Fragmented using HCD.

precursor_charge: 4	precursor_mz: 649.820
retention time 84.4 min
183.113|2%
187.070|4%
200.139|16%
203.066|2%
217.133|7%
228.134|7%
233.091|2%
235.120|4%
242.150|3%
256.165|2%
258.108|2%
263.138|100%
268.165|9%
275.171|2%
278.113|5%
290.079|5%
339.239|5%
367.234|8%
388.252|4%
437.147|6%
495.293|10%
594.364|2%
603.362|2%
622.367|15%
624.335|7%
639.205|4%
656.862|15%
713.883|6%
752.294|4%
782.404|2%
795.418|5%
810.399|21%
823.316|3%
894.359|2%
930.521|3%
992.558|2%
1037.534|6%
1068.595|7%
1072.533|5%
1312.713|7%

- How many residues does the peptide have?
  Number of residues: 22.

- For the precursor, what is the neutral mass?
  The value is 2595.251 Da, the product of (m/z − 1.00728) and 4.

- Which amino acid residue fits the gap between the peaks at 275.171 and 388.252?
  The distance between the peaks is 113.081, which fits the residue mass of leucine or isoleucine (L/I), 113.084.

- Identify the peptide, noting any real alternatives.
  SDC[Carbamidomethyl]EFLAALYNPFGNFKPHLQK
Chance of being right: 99%
Not ruled out: none close

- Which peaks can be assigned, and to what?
  203.066 (b2) | 256.165 (internal LAA) | 275.171 (y2) | 388.252 (y3) | 437.147 (internal C[Carbamidomethyl]EF) | 622.367 (y5) | 639.205 (b5) | 656.862 (y11 2+) | 713.883 (y12 2+) | 752.294 (b6) | 795.418 (y13 2+) | 823.316 (b7) | 894.359 (b8) | 1068.595 (y9) | 1312.713 (y11)